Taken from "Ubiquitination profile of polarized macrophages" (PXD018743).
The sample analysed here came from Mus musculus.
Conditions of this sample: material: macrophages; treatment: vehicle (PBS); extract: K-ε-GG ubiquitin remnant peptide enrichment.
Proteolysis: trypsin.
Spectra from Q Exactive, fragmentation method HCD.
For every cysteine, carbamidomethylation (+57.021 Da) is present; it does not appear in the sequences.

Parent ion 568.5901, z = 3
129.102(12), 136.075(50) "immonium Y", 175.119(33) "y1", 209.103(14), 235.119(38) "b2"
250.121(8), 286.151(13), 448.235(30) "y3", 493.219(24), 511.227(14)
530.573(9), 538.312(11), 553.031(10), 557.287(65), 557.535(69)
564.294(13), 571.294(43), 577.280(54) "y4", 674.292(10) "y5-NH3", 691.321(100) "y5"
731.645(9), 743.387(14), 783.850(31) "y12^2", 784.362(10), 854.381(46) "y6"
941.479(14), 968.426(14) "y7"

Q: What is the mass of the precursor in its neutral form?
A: A neutral mass of 1702.748 Da follows from (m/z − 1.00728) × 3.

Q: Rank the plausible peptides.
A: HPGDSK[GG]NYNECIR
Probability correct: 0.99

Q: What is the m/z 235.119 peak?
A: You are looking at b2 at m/z 235.119, which corresponds to the first 2 residues (HP), charge 1+.